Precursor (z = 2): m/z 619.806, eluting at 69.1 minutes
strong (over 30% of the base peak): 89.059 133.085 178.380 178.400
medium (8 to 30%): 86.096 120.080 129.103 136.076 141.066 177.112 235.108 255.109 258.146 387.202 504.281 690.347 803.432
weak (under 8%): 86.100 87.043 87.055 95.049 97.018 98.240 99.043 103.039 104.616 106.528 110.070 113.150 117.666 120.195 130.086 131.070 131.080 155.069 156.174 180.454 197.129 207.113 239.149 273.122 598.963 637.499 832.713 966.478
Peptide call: GTNYLADVFE[Dehydrated]K
Probability correct: 80%
Could also be: GTNYLAD[Dehydrated]VFEK (5%)
Protein: Protein S100-A7 (S100A7, P31151)
Marked peaks, assuming the first: 387.20 is y3-18 | 120.08 is imm. F | 690.35 is y6 | 504.28 is y4 | 86.10 is imm. L/I | 803.43 is y7 | 136.08 is imm. Y | 129.10 is y1-18 | 258.15 is y2 | 141.07 is b2-18 | 255.11 is b3-18 | 966.48 is y8 | 273.12 is b3 | 87.06 is imm. N | 131.08 is a2 | 130.09 is y1-17

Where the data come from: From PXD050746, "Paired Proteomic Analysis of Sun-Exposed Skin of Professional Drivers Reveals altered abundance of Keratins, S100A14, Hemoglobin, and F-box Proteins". The sample was taken from Homo sapiens. Experimental condition: material: facial skin (microdermabrasion sample). Protease used: trypsin. Fragmentation by HCD; spectra measured on Orbitrap Fusion Lumos.